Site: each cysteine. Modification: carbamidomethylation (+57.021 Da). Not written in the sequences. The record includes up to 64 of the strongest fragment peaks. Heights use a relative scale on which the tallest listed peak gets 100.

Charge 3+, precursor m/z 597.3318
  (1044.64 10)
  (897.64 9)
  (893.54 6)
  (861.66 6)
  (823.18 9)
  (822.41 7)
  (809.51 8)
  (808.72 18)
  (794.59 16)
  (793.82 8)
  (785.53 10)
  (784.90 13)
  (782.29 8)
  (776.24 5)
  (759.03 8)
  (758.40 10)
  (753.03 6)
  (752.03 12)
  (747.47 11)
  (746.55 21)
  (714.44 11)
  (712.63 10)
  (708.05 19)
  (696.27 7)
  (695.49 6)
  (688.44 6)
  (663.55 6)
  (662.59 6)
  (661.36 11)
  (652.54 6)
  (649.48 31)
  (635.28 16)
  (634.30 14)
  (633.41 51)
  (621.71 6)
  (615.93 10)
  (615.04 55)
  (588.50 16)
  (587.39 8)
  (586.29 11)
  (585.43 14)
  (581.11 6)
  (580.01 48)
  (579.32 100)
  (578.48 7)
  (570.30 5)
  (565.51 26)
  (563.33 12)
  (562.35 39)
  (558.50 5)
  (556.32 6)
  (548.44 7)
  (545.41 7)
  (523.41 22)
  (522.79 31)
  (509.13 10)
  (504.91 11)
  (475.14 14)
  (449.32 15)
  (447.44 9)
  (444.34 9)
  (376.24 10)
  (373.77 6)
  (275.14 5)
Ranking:
  SSLLRPTAAFLAWTAGK, probability 99%
Modifications: none; Molecular formula: C83H132N22O22; Calculated monoisotopic mass: 1788.9887 Da; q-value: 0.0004; From protein: Uncharacterized protein (CHLRE_02g077401v5, A0A2K3E099); Position in protein: 452-468; Stretches of unproven order: R5-A9, A15-G16
Marked peaks: y3 +AGK 275.14; y4 +T 376.24; y5 +W 562.35; y6 +A 633.41; y7 +L 746.55; y7 2+ 373.77; y8 +F 893.54; y8 2+ 447.44; y13 2+ 695.49; y14 2+ +L 752.03; y15 2+ +L 808.72; b9 897.64; b9 2+ 449.32; b10 +F 1044.64; b10 2+ 522.79; b11 2+ +L 579.32; b12 2+ +A 615.04; b13 2+ +W 708.05; b14 2+ +T 758.40; b16 2+ +AG 822.41; y5-NH3 545.41; y5 isotope 563.33; y6 isotope 634.30; y7 isotope 747.47

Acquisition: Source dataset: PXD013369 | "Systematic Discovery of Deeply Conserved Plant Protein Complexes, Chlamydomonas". The sample derives from Chlamydomonas reinhardtii. The sample: run type: fraction series; strain: UTEX 2337 (cell wall-less); material: whole cells; extract: nuclear extract (CelLytic PN kit); method: size exclusion fractionation (BioSep-SEC-s4000), Orbitrap Fusion; fraction: 34. Digested with trypsin. Low-resolution MS/MS; allow 0.5 m/z on fragment masses.